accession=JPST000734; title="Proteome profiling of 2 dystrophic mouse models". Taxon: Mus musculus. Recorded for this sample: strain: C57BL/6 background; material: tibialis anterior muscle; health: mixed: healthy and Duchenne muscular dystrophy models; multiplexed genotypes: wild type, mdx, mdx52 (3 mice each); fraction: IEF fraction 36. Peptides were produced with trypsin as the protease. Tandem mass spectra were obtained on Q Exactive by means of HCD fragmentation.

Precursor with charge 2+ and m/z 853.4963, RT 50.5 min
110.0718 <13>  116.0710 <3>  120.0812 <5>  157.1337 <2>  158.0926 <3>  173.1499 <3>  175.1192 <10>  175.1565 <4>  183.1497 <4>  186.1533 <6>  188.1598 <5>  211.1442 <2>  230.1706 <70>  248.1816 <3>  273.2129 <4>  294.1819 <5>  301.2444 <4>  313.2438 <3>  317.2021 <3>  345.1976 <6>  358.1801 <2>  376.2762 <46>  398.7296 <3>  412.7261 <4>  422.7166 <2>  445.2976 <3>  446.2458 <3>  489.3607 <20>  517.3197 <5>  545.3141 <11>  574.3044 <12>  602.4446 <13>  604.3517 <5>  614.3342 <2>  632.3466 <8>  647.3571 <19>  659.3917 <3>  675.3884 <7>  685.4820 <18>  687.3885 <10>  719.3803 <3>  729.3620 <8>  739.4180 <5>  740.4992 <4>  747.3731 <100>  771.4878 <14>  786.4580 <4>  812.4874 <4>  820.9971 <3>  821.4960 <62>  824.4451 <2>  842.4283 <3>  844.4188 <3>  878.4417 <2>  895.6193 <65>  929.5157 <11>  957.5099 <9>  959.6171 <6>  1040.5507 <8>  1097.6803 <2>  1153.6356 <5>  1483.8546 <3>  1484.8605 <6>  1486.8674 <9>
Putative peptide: (tmt)-SK(succ)SDPIM(ox)LLK(tmt), high, 90%
PTMs: a TMT 6/10/11-plex tag on the N-terminus, succinylation on K2, oxidation on M7 and a TMT 6/10/11-plex tag on K10
Elemental formula: C70[13C]8H134N14[15N]2O23S
Calculated monoisotopic mass: 1704.9738 Da
Explained intensity: 70%
Bonds covered: 9 of 9
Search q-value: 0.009
Source protein: Pyruvate dehydrogenase E1 component subunit alpha, somatic form, mitochondrial (Pdha1, P35486)
Observed mass: 1704.978 Da
Residues the ladder does not order: none
Peak assignments: 376.2762 -> y1, 489.3607 -> y2, 602.4446 -> y3, 959.6171 -> y6, 317.2021 -> b1, 545.3141 -> b2, 632.3466 -> b3, 747.3731 -> b4, 844.4188 -> b5, 422.7166 -> b5²⁺, 957.5099 -> b6, 685.4820 -> y4-CH4SO, 895.6193 -> y6-CH4SO, 1097.6803 -> y8-CH4SO, 614.3342 -> b3-H2O, 729.3620 -> b4-H2O, 1040.5507 -> b7-CH4SO, 1153.6356 -> b8-CH4SO, 517.3197 -> a2, 604.3517 -> a3, 719.3803 -> a4, 929.5157 -> a6, 821.4960 -> precursor-CH4SO²⁺, 358.1801 -> internal-PIM(ox), 230.1706 -> intact tag